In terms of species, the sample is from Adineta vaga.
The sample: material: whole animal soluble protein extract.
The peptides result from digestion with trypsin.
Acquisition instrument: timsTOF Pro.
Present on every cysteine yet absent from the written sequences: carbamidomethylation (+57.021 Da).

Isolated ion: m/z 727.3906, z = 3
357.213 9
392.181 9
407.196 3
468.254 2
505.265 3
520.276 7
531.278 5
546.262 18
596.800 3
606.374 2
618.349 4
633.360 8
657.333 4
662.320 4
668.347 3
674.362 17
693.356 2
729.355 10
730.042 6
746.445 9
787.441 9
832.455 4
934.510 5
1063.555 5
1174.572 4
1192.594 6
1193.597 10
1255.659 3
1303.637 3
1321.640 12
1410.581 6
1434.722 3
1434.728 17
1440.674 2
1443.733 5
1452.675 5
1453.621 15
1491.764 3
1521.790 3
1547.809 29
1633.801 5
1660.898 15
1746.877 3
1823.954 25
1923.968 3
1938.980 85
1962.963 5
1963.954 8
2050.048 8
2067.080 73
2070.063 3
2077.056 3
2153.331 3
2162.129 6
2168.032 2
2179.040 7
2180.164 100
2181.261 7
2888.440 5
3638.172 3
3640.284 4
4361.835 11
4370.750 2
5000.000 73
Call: IKDYLLLEEEFIKNQER (secure, 99%)
Calculated monoisotopic mass: 2179.1525 Da
Measured neutral mass: 2179.150 Da
Order taken from the database: N14-R17
Marked peaks: 357.21 = b3; 392.18 = DYL internal; 505.27 = DYLL internal; 520.28 = b4; 546.26 = y4; 596.80 = y9(2+); 633.36 = b5; 657.33 = y5-17; 674.36 = y5; 746.45 = b6; 787.44 = y6; 934.51 = y7; 1063.56 = y8; 1192.59 = y9; 1303.64 = y10-18; 1321.64 = y10; 1434.72 = y11; 1547.81 = y12; 1660.90 = y13; 1823.95 = y14; 1938.98 = y15; 2050.05 = y16-17; 2067.08 = y16; 2180.16 = precursor